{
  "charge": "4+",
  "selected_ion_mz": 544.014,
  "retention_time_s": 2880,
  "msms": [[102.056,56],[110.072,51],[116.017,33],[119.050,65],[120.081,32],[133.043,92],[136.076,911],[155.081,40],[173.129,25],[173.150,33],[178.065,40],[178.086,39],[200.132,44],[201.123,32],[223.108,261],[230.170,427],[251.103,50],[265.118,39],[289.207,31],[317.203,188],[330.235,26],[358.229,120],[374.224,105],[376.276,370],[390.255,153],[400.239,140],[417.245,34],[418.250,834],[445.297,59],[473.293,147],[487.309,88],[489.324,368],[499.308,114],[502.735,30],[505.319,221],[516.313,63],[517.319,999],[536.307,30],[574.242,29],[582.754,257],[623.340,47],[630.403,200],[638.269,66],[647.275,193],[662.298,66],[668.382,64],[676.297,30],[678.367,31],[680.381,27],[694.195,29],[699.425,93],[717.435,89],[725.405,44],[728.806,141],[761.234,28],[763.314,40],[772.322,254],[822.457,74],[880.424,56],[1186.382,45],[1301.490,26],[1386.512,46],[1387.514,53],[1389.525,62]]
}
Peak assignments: 376.276 -> y(1), 505.319 -> y(2), 668.382 -> y(3), 725.405 -> y(4), 822.457 -> y(5), 647.275 -> y(8) 2+, 728.806 -> y(9) 2+, 772.322 -> y(10) 2+, 317.203 -> b(1), 418.250 -> b(2), 517.319 -> b(3), 630.403 -> b(4), 717.435 -> b(5), 487.309 -> y(2)-H2O, 638.269 -> y(8)-H2O 2+, 763.314 -> y(10)-H2O 2+, 400.239 -> b(2)-H2O, 499.308 -> b(3)-H2O, 699.425 -> b(5)-H2O, 289.207 -> a(1), 390.255 -> a(2), 489.324 -> a(3), 155.081 -> internal PG, 173.129 -> internal TV-CO, 201.123 -> internal TV, 223.108 -> internal SY-CO, 251.103 -> internal SY, 102.056 -> immonium E, 133.043 -> immonium C(cam), 136.076 -> immonium Y, 230.170 -> intact tag
Proposed peptides:
* (tmt)-STVISYEC(cam)C(cam)PGYEK(tmt) + a sodium ion in place of a proton (+21.982 Da) (site open), strong
Protein: Transforming growth factor-beta-induced protein ig-h3 (TGFBI, Q15582)
Residues: 77-90
Species: Homo sapiens

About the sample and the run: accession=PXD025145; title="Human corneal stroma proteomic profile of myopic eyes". Species: Homo sapiens. The sample: run type: fraction series; material: corneal stroma tissue (surgical lenticule); clinical group: myopia; tmt channels: low myopia (3 pools) and high myopia (3 pools); fraction: fraction 5. The peptides come from proteins digested with trypsin. Instrument and fragmentation method: Q Exactive, HCD.